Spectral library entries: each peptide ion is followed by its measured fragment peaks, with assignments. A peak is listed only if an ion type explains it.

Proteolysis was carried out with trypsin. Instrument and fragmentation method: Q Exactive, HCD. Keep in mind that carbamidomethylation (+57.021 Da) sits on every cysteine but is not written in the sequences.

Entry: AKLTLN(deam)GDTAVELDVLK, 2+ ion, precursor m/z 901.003
183.113 <14.9%> b2-NH3,
187.145 <39.3%> internal LT-CO,
197.129 <19.0%> internal LT-H2O,
200.140 <100.0%> b2,
201.123 <12.4%> internal LN(deam)-CO,
215.139 <40.3%> internal LT,
229.118 <20.7%> internal LN(deam),
242.185 <16.7%> y2-H2O,
260.197 <43.4%> y2,
288.085 <11.4%> internal N(deam)GD,
295.214 <90.6%> b3-H2O,
296.196 <12.8%> b3-NH3,
313.224 <67.7%> b3,
359.268 <21.0%> y3,
414.271 <38.5%> b4,
474.293 <15.6%> y4,
509.345 <14.2%> b5-H2O,
527.355 <20.0%> b5,
587.377 <49.8%> y5,
642.384 <13.7%> b6,
716.421 <42.7%> y6,
815.495 <16.8%> y7,
986.518 <19.9%> b10,
1159.615 <37.5%> y11,
1274.651 <66.7%> y12,
1387.727 <19.9%> y13,
1488.791 <17.2%> y14
Confidence in the match: very strong